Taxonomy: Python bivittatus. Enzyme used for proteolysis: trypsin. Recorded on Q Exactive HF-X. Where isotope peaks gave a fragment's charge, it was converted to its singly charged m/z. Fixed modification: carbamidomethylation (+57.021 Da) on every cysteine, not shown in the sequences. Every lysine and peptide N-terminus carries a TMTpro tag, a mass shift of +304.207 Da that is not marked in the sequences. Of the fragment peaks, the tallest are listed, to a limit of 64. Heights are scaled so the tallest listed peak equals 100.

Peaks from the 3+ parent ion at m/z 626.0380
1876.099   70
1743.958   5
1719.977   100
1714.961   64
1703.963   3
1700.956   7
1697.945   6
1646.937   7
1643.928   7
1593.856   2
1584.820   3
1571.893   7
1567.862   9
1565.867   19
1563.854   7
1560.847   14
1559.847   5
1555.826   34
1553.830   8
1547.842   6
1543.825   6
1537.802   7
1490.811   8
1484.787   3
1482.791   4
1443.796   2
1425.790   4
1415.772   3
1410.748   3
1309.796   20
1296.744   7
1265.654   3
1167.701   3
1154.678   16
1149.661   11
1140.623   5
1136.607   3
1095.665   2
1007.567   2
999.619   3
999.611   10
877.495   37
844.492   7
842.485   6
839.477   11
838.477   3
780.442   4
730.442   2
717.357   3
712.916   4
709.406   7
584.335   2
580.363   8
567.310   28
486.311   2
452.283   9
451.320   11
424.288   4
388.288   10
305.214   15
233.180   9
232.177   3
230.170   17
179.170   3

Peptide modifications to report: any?
No, there is none to report.

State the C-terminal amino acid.
Lysine [K].

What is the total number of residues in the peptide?
Number of residues: 8.

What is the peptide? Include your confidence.
FDKPAEEK
Estimated confidence: almost certain, 99%

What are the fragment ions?
451.320: y1
580.363: y2
709.406: y3
780.442: y4
877.495: y5
1309.796: y6
712.916: y7^2+
452.283: b1
567.310: b2
999.611: b3
1167.701: b5
1296.744: b6
1425.790: b7
424.288: a1
1876.099: p
730.442: internal KPAE
305.214: whole tag

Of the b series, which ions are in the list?
b1, b2, b3, b5, b6 and b7.

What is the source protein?
Plasminogen activator inhibitor 1 RNA-binding protein isoform X1 (SERBP1, A0A9F5MV49), residues 167 to 174.

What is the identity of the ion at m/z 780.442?
The peak at m/z 780.442 is the ion y4, which here means the last 4 residues (AEEK), charge 1+.